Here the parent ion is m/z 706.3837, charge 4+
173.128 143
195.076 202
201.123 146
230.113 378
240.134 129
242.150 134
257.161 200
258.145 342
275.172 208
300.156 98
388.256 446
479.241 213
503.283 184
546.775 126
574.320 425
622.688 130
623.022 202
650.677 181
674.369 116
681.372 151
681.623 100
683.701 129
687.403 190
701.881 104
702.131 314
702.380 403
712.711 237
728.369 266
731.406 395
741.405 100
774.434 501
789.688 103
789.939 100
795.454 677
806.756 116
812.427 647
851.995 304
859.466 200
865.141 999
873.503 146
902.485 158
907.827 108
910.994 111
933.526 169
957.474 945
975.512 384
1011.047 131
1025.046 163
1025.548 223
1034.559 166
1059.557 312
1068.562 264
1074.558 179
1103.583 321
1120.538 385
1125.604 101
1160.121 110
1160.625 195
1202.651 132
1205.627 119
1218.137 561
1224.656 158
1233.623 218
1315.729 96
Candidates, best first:
#1 TQGQRIASDYLKGRVFEVSLADLQK - 99%
Modifications: none; Theoretical neutral mass: 2821.5086 Da; Precursor mass error: -1.0 ppm; Share of listed intensity explained: 82%; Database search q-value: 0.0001
Peak identities:
173.128 int(SL-CO)
201.123 int(SL)
230.113 b2
242.150 int(LQ)
257.161 y2-H2O
258.145 y2-NH3
275.172 y2
300.156 int(LAD)
388.256 y3
479.241 b9^2+
503.283 y4
574.320 y5
622.688 y16^3+
623.022 y16^3+ isotope
650.677 b17^3+
683.701 b18^3+
687.403 y6
701.881 precursor-H2O^4+
702.131 precursor-NH3^4+
702.380 precursor-NH3^4+ isotope
712.711 b19^3+
731.406 y13^2+
774.434 y7
795.454 y14^2+
812.427 b22^3+
851.995 y15^2+
865.141 y23^3+
873.503 y8
902.485 b16-NH3^2+
907.827 y24^3+
910.994 b16^2+
933.526 y16^2+
957.474 b9
975.512 b17^2+
1025.046 b18^2+
1025.548 y18-H2O^2+
1034.559 y18^2+
1059.557 b19-H2O^2+
1068.562 b19^2+
1120.538 b10
1160.625 b21^2+
1205.627 a11
1218.137 b22^2+
1233.623 b11

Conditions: The sample was taken from Drosophila melanogaster. Sample details: material: ovary; genotype: transgenic Zucchini-TurboID; treatment: bait: Zucchini-TurboID; extract: streptavidin-enriched biotinylated peptides. Protein digestion was performed with trypsin. The spectra come from Orbitrap Eclipse, and fragmentation was by HCD.